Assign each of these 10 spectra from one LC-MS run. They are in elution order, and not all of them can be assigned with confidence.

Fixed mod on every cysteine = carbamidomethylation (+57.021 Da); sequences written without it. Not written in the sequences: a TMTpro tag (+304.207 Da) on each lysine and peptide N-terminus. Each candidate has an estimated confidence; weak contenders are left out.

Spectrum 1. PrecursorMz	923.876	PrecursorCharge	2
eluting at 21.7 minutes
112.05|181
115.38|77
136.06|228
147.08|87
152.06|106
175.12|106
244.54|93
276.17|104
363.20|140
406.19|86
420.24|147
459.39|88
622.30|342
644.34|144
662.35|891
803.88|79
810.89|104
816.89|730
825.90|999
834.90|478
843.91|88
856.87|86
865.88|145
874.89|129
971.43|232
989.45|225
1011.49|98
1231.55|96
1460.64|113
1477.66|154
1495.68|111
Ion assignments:
* 175.12 = y1 +R
* 276.17 = y2 +T
* 363.20 = y3 +S
* 662.35 = y6 +PTT
* 420.24 = b1 +D
* 622.30 = b3 +SD
* 644.34 = y6-18
* 874.89 = precursor-98^2+
Proposed peptide: DSDAGS[Phospho]ST[Phospho]PTTSTR
Est. probability: 0.45
Next best: DSDAGSS[Phospho]T[Phospho]PTTSTR (0.25); DSDAGS[Phospho]S[Phospho]TPTTSTR (0.10)

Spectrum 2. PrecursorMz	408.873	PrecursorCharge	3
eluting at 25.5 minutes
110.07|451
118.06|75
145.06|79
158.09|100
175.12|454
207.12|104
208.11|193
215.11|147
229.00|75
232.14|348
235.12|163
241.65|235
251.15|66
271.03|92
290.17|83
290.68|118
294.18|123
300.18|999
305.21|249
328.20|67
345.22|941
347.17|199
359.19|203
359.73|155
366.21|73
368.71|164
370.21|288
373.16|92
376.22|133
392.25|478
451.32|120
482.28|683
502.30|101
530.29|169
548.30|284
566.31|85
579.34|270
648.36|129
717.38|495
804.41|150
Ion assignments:
* 175.12 = y1 +R
* 232.14 = y2 +G
* 345.22 = y3 +L
* 482.28 = y4 +H
* 241.65 = y4^2+
* 579.34 = y5 +P
* 290.17 = y5^2+
* 392.25 = b1 +S
* 158.09 = y1-17
* 215.11 = y2-17
* 328.20 = y3-17
* 648.36 = y6-98
* 548.30 = b3-98
* 376.22 = precursor-98^3+
* 207.12 = int(PH-28)
* 235.12 = int(PH)
* 251.15 = int(HL)
* 110.07 = imm H
* 305.21 = intact tag
Proposed peptide: SSS[Phospho]PHLGR
Est. probability: 0.95
Formula: C42[13C]7H83N14[15N]2O18P | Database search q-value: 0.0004 | Protein: Tau-tubulin kinase 2 (TTBK2, Q6IQ55) | Taxon: Homo sapiens

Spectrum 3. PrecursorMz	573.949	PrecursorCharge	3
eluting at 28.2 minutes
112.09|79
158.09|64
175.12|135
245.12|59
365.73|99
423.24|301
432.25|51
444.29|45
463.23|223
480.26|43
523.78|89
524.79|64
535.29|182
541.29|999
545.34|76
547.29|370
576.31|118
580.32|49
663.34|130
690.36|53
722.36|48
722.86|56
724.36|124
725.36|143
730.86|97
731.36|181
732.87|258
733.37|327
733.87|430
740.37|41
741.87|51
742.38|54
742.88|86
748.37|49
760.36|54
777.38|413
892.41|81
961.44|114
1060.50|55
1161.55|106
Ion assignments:
* 175.12 = y1 +R
* 463.23 = y4 +SNS
* 576.31 = y5 +L
* 663.34 = y6 +S
* 777.38 = y7 +N
* 892.41 = y8 +D
* 158.09 = y1-17
* 245.12 = y2-17
* 760.36 = y7-17
* 961.44 = y9-98
* 1060.50 = y10-98
* 1161.55 = y11-98
* 545.34 = b2-17
* 365.73 = b4-98^2+
* 423.24 = b5-98^2+
* 480.26 = b6-98^2+
* 523.78 = b7-98^2+
* 580.32 = b8-98^2+
* 541.29 = precursor-98^3+
* 112.09 = imm R-17
Proposed peptide: RTVS[Phospho]DNSLSNSR
Est. probability: 0.98
Formula: C59[13C]7H116N21[15N]2O28P | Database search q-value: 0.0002 | Protein: Formin-binding protein 1 (FNBP1, Q96RU3) | Taxon: Homo sapiens

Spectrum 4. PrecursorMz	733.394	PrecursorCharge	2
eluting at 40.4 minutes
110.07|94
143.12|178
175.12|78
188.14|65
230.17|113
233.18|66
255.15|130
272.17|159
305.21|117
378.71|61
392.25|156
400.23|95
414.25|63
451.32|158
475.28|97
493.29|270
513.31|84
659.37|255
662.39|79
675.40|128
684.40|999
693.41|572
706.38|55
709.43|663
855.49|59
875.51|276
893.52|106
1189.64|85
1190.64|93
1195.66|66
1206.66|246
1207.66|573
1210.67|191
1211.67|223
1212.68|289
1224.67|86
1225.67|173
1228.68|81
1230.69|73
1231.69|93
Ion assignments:
* 175.12 = y1 +R
* 272.17 = y2 +P
* 400.23 = y3 +Q
* 513.31 = y4 +L
* 709.43 = y6 +PV
* 392.25 = b1 +S
* 493.29 = b2 +T
* 255.15 = y2-17
* 875.51 = y8-98
* 475.28 = b2-18
* 659.37 = b4-98
* 855.49 = b6-98
* 684.40 = precursor-98^2+
* 305.21 = intact tag
Proposed peptide: STPS[Phospho]PVLQPR
Est. probability: 0.95
Formula: C55[13C]7H106N15[15N]2O21P | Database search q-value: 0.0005 | Protein: Histone-lysine N-methyltransferase, H3 lysine-79 specific (DOT1L, Q8TEK3) | Taxon: Homo sapiens

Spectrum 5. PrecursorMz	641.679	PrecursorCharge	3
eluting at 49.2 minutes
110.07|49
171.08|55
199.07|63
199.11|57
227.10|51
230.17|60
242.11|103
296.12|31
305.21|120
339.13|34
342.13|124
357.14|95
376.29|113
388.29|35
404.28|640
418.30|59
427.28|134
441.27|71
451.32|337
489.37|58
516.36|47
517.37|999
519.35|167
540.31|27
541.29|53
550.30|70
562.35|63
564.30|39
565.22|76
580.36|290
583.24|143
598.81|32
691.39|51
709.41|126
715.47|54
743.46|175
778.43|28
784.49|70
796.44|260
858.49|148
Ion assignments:
* 418.30 = b1 +I
* 517.37 = b2 +V
* 743.46 = b4 +PE
* 489.37 = a2
* 715.47 = a4
* 305.21 = intact tag
Proposed peptide: IVPEWVEYDAEIR
Est. probability: 0.55

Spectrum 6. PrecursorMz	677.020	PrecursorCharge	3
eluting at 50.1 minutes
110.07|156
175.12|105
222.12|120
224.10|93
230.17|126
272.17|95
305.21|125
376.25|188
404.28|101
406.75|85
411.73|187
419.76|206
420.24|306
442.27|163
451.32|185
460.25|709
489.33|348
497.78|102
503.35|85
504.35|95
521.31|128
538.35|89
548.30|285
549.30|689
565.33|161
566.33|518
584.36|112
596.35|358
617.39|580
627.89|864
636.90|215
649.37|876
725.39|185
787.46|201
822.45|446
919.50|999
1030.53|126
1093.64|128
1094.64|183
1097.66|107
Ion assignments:
* 175.12 = y1 +R
* 272.17 = y2 +P
* 596.35 = y6
* 725.39 = y7 +E
* 822.45 = y8 +P
* 411.73 = y8^2+
* 919.50 = y9 +P
* 460.25 = y9^2+
* 376.25 = b1 +A
* 489.33 = b2 +L
* 617.39 = b3 +Q
* 1030.53 = y10-17
* 787.46 = b5-98
* 305.21 = intact tag
Proposed peptide: ALQTS[Phospho]PQPPEGPGLPR
Est. probability: 0.75
Next best: ALQT[Phospho]SPQPPEGPGLPR (0.25)
Protein: Inositol hexakisphosphate and diphosphoinositol-pentakisphosphate kinase 1 (PPIP5K1, Q6PFW1) | Taxon: Homo sapiens

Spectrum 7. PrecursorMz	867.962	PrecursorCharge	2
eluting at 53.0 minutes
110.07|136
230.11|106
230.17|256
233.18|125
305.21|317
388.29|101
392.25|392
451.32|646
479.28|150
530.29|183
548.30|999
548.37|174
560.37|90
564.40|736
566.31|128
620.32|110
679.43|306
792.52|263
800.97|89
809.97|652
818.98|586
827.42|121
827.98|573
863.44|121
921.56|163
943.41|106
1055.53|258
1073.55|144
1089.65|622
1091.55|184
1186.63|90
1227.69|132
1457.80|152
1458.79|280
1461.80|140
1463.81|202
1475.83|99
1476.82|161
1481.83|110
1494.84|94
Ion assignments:
* 451.32 = y1 +K
* 564.40 = y2 +L
* 679.43 = y3 +D
* 792.52 = y4 +L
* 921.56 = y5 +E
* 1089.65 = y7 +PA
* 392.25 = b1 +S
* 479.28 = b2 +S
* 943.41 = b6
* 548.30 = b3-98
* 1073.55 = b8-98
* 1186.63 = b9-98
* 818.98 = precursor-98^2+
* 305.21 = intact tag
Proposed peptide: SSS[Phospho]PAELDLK
Est. probability: 0.99
Formula: C60[13C]14H126N13[15N]4O27P | Protein: Ral GTPase-activating protein subunit alpha-2 (RALGAPA2, Q2PPJ7) | Taxon: Homo sapiens

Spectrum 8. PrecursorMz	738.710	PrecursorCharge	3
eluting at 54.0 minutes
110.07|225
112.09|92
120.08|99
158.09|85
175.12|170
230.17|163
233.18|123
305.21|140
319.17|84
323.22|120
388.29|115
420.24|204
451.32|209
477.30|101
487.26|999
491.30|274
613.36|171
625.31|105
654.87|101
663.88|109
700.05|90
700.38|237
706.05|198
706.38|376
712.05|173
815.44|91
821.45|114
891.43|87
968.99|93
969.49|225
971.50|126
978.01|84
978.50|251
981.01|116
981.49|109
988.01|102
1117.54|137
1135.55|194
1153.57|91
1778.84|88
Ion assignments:
* 175.12 = y1 +R
* 319.17 = y3 +SG
* 487.26 = y5 +PA
* 420.24 = b1 +D
* 491.30 = b3^2+ +KE
* 613.36 = b5^2+ +PF
* 663.88 = b6^2+ +T
* 158.09 = y1-17
* 891.43 = y9-98
* 1135.55 = y11-98
* 654.87 = b6-18^2+
* 815.44 = b9-98^2+
* 706.05 = precursor-98^3+
* 112.09 = imm R-17
* 120.08 = imm F
* 305.21 = intact tag
* 706.38 = precursor-98^3+ iso1
Proposed peptide: DKEPFTFSS[Phospho]PASGR
Est. probability: 0.80
Next best: DKEPFTFS[Phospho]SPASGR (0.15)
Protein: Transcription initiation factor TFIID subunit 2 (TAF2, Q6P1X5) | Taxon: Homo sapiens

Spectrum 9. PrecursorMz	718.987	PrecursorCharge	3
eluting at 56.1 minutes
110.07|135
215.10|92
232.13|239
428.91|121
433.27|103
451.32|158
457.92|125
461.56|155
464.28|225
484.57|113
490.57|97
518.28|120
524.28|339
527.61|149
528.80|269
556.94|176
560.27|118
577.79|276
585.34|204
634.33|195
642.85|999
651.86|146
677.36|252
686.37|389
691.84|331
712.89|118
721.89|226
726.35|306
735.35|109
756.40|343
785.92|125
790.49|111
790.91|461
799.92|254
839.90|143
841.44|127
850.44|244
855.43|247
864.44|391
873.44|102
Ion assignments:
* 232.13 = y2 +VN
* 577.79 = b6^2+
* 634.33 = b7^2+ +L
* 691.84 = b8^2+ +D
* 735.35 = b9^2+ +S
* 215.10 = y2-17
* 790.49 = b4-98
* 464.28 = b5-98^2+
* 528.80 = b6-98^2+
* 585.34 = b7-98^2+
* 642.85 = b8-98^2+
* 686.37 = b9-98^2+
* 726.35 = b9-18^2+
* 721.89 = b10-98^2+
* 110.07 = imm H
Proposed peptide: FRIS[Phospho]HELDSAS[Phospho]SEVN
Est. probability: 0.50
Next best: FRIS[Phospho]HELDSASS[Phospho]EVN (0.45)
Protein: Osteopontin (SPP1, P10451) | Taxon: Homo sapiens

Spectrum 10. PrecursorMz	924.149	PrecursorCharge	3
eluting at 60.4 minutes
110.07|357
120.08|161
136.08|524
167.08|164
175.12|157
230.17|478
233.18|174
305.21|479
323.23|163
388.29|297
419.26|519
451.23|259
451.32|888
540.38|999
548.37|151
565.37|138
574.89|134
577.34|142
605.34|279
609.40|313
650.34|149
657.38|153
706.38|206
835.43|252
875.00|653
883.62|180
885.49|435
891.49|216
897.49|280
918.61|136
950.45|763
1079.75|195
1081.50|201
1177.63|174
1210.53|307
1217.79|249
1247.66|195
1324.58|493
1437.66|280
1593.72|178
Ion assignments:
* 451.32 = y1 +K
* 883.62 = y2 +K
* 1079.75 = y4 +PV
* 540.38 = y4^2+
* 419.26 = b1 +N
* 605.34 = b2 +W
* 706.38 = b3 +T
* 835.43 = b4 +E
* 950.45 = b5 +D
* 1081.50 = b6 +M
* 1210.53 = b7 +E
* 1324.58 = b9 +GG
* 1437.66 = b10 +I
* 574.89 = y5-98^2+
* 1593.72 = b12-98
* 577.34 = a2
* 891.49 = precursor-98^3+
* 305.21 = intact tag
Proposed peptide: NWTEDMEGGISS[Phospho]PVKK
Est. probability: 0.98
Formula: C100[13C]21H196N23[15N]6O39PS | Protein: Nuclear factor 1 C-type (NFIC, P08651) | Taxon: Homo sapiens

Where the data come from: The specimen is from Homo sapiens. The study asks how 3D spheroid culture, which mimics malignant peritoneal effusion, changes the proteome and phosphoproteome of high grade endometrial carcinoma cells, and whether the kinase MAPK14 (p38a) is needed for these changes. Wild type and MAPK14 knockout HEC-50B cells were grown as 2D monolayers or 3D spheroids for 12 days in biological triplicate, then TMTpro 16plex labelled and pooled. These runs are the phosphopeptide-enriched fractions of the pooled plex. Experimental condition: strain: HEC-50B; material: cells; time: 12 days culture; extract: phosphopeptides (Fe-NTA enrichment); mixed conditions: wild type and MAPK14 knockout, 2D monolayer and 3D spheroid; fraction: 1. The digest was prepared with trypsin. Tandem mass spectra were obtained on Orbitrap Exploris 480 by means of HCD fragmentation.